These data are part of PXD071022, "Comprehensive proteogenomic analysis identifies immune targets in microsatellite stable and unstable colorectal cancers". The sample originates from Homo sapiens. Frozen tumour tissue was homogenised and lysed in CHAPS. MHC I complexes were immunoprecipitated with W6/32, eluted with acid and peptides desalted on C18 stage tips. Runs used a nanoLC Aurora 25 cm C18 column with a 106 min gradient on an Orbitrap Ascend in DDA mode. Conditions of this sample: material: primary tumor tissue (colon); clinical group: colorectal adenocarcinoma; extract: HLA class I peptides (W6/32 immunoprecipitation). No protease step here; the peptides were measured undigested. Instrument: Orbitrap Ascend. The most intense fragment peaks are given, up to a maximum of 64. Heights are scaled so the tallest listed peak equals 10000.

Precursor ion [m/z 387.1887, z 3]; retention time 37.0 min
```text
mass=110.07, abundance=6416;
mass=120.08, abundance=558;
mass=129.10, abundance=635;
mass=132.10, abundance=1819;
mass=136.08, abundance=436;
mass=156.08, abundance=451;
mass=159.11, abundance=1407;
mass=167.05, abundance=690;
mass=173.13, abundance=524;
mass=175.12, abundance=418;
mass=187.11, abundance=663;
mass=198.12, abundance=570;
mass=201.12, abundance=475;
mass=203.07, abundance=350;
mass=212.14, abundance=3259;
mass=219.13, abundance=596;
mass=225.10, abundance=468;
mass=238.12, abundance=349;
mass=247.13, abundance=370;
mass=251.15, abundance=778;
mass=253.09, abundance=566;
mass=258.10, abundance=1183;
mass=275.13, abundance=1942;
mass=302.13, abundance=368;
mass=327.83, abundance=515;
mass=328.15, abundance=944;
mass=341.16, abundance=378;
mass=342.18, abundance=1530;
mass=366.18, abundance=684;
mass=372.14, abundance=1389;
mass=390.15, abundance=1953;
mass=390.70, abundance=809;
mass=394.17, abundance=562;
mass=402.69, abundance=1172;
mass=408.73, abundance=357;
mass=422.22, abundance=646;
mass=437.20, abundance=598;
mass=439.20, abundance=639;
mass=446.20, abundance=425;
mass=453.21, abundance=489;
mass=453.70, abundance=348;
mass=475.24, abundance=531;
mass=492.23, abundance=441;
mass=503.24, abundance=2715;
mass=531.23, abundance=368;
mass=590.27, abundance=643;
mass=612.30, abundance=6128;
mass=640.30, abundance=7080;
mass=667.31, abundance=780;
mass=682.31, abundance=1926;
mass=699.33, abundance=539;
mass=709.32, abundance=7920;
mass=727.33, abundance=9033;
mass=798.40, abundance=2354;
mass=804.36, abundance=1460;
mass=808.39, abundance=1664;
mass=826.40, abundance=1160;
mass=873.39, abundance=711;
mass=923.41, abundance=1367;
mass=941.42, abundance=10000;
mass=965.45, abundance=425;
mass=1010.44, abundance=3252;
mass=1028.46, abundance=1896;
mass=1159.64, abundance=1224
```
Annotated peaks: {"y(1) +L": 132.10, "y(2) +S": 219.13, "b(2) +HH": 275.13, "b(3) +D": 390.15, "b(4) +L": 503.24, "b(5) +H": 640.30, "b(6) +S": 727.33, "b(7) +V": 826.40, "b(8) +D": 941.42, "b(9) +S": 1028.46, "y(2)-H2O": 201.12, "b(3)-H2O": 372.14, "b(6)-H2O": 709.32, "b(7)-H2O": 808.39, "b(8)-H2O": 923.41, "b(9)-H2O": 1010.44, "a(2)": 247.13, "a(4)": 475.24, "a(5)": 612.30, "a(6)": 699.33, "a(7)": 798.40, "int SV-CO": 159.11, "int SV": 187.11, "int DS": 203.07, "int HS": 225.10, "int LH": 251.15, "int HD": 253.09, "int SVD": 302.13, "int HDL": 366.18, "int HSVD": 439.20, "int DLHS": 453.21, "immonium H": 110.07}
Peptide matches: {"HHDLHSVDSL": "high"}
Modified residues: none
Molecular formula: C49H74N16O17
Theoretical neutral mass: 1158.5418 Da
Backbone bonds with an ion: 8 of 9
Protein match: Tensin-3 (TNS3, Q68CZ2)
Position in protein: 484-493
Neutral mass: 1158.544 Da
Order not shown by the fragments: none